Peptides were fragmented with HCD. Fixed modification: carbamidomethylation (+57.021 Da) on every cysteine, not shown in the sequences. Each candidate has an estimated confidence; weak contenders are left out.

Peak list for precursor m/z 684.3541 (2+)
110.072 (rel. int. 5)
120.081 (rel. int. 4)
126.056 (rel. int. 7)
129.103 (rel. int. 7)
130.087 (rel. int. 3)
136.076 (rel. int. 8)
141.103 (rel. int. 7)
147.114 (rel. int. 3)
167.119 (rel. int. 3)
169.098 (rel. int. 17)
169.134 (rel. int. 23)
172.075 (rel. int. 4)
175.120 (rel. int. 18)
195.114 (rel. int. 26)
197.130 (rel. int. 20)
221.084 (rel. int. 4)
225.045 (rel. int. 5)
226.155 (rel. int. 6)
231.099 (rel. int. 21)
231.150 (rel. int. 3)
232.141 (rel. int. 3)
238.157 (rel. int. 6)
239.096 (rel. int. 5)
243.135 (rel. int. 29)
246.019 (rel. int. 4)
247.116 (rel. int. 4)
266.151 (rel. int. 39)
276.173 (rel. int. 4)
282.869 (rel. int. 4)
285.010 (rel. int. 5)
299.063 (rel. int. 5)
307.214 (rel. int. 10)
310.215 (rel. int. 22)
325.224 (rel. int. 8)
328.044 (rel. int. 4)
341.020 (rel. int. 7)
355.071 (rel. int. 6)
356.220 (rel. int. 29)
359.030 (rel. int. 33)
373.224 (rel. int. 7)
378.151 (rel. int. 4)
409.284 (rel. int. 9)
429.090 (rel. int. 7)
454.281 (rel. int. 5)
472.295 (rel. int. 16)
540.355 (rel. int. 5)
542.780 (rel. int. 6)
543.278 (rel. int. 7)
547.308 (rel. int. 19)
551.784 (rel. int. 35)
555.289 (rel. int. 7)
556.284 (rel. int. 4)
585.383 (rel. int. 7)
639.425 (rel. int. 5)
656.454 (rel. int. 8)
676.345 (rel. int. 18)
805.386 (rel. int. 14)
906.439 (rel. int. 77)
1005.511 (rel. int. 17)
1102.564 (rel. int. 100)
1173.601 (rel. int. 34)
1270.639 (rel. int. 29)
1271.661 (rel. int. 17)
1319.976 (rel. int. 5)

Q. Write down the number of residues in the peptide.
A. Residue count: 12.

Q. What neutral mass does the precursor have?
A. The neutral mass is 1366.694 Da, from (m/z − 1.00728) × 2.

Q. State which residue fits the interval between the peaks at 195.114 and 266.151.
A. Gap of 71.037 observed, consistent with residue mass 71.037 for alanine (A).

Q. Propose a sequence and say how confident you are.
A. PPAPVTEEMLQR - 0.99

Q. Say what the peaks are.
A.
  141.103 internal-PA-CO
  167.119 a2
  169.098 internal-PA
  169.134 internal-PV-CO
  175.120 y1
  195.114 b2
  197.130 internal-PV
  231.099 internal-TE
  238.157 a3
  266.151 b3
  542.780 y9-H2O²⁺
  543.278 y9-NH3²⁺
  547.308 y4
  551.784 y9²⁺
  676.345 y5
  805.386 y6
  906.439 y7
  1005.511 y8
  1102.564 y9
  1173.601 y10
  1270.639 y11

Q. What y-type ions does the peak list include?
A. y1, y4, y5, y6, y7, y8, y9, y10 and y11.

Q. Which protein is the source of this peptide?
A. Stabilizer of axonemal microtubules 5 (SAXO5, Q8NA69), residues 420 to 431.